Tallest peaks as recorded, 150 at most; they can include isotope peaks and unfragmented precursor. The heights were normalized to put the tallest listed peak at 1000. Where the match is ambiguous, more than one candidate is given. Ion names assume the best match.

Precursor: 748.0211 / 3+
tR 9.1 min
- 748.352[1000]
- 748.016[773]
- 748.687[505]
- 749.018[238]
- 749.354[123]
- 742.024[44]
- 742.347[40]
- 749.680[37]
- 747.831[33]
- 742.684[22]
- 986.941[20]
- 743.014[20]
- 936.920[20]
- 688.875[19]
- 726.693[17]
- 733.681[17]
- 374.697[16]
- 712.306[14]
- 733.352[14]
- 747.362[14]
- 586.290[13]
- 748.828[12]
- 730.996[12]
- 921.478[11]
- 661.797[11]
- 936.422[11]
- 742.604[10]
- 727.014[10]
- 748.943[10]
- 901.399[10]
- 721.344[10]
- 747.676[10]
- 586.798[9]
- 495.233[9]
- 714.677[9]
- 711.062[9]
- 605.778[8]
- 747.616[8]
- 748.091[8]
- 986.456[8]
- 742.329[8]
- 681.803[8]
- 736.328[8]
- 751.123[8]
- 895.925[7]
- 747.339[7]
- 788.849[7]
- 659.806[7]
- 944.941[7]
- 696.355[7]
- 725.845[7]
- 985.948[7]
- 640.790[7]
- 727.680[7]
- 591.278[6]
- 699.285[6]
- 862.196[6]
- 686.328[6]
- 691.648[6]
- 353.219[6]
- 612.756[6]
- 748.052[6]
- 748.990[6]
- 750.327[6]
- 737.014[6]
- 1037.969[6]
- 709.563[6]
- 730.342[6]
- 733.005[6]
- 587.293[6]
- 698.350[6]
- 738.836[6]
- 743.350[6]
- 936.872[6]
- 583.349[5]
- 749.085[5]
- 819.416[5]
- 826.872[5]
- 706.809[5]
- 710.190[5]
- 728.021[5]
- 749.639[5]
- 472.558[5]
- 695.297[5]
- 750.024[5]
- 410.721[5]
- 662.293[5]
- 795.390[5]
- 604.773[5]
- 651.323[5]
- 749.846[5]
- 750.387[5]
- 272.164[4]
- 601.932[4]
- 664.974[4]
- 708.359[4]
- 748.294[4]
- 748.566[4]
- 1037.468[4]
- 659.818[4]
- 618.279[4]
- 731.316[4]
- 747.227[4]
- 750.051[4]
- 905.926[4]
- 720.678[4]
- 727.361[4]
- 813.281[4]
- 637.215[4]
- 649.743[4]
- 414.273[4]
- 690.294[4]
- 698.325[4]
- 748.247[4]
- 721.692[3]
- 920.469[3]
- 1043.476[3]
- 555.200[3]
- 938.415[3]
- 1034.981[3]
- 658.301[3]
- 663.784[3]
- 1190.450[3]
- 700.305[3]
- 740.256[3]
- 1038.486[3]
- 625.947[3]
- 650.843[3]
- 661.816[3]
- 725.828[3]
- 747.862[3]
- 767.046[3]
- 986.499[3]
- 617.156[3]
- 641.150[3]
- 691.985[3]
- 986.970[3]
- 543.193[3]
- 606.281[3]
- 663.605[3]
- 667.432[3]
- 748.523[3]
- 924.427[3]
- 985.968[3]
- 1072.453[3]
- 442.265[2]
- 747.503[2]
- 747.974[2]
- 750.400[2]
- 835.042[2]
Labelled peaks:
651.32 y(6)
374.70 y(7)^2
819.42 y(8)
920.47 y(9)
586.29 y(11)^2
659.81 y(12)^2
788.85 y(14)^2
936.42 y(17)^2
985.95 y(18)^2
272.16 b(2)
442.27 b(4)
795.39 b(7)
924.43 b(8)
604.77 b(10)^2
661.80 b(11)^2
712.31 b(12)^2
353.22 b(3)-H2O
738.84 b(13)-H2O^2
414.27 a(4)
742.02 precursor-H2O^3
742.35 precursor-NH3^3
748.02 precursor^3
586.80 y(11)^2 iso1
662.29 b(11)^2 iso1
742.68 precursor-NH3^3 iso1
743.01 precursor-NH3^3 iso2
743.35 precursor-NH3^3 iso3
936.92 y(17)^2 iso1
986.46 y(18)^2 iso1
Best hit: (+57.02)-LTVASHEEM(+15.99)HNTAPPGQGHR [likely]
Precursor neutral mass: 2241.041 Da

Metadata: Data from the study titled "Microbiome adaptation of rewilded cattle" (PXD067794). The sample originates from Bos taurus. Recorded for this sample: material: feces; setting: rewilded free-ranging herd, forest and coastal foraging; extract: microbial cell protein, in-gel tryptic digest. Enzyme used for proteolysis: trypsin. These spectra were measured on timsTOF Pro.